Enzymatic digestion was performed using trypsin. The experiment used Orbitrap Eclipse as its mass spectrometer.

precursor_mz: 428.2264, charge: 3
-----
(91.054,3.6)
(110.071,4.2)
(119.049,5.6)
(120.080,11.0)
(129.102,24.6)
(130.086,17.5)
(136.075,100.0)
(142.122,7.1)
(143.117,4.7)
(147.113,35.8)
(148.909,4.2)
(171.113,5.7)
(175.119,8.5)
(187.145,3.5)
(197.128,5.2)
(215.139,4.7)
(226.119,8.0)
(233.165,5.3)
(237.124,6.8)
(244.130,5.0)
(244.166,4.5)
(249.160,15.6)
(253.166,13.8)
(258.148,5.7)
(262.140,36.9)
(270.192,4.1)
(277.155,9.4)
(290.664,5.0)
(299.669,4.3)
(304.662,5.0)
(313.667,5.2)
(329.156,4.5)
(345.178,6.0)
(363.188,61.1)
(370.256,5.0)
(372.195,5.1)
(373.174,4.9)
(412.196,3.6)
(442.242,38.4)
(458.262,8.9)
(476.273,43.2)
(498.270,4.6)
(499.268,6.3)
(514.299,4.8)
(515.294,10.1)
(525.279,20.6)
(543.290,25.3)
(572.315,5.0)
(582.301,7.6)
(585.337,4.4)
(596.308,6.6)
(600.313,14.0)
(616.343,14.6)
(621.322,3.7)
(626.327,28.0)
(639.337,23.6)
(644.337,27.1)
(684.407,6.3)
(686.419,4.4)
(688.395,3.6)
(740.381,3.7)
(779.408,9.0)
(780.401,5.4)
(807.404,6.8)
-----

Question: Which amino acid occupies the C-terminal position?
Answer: That is lysine (K).

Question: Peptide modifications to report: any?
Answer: No modifications to list.

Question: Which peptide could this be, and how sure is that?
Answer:
- LRGDTTYLTDK: 0.99

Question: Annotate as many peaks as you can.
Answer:
| m/z | ion |
|---|---|
| 147.11 | y(1) |
| 262.14 | y(2) |
| 363.19 | y(3) |
| 476.27 | y(4) |
| 639.34 | y(5) |
| 740.38 | y(6) |
| 270.19 | b(2) |
| 442.24 | b(4) |
| 543.29 | b(5) |
| 644.34 | b(6) |
| 807.40 | b(7) |
| 129.10 | y(1)-H2O |
| 130.09 | y(1)-NH3 |
| 244.13 | y(2)-H2O |
| 345.18 | y(3)-H2O |
| 458.26 | y(4)-H2O |
| 621.32 | y(5)-H2O |
| 253.17 | b(2)-NH3 |
| 525.28 | b(5)-H2O |
| 626.33 | b(6)-H2O |
| 313.67 | b(6)-H2O^2+ |
| 515.29 | a(5) |
| 616.34 | a(6) |
| 779.41 | a(7) |
| 187.15 | internal LT-CO |
| 197.13 | internal LT-H2O |
| 215.14 | internal LT |
| 249.16 | internal YL-CO |
| 277.16 | internal YL |
| 329.16 | internal RGD |
| 136.08 | imm(Y) |

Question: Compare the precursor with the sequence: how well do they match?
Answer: The calculated value is m/z 428.2261, and the resulting error is +0.7 ppm.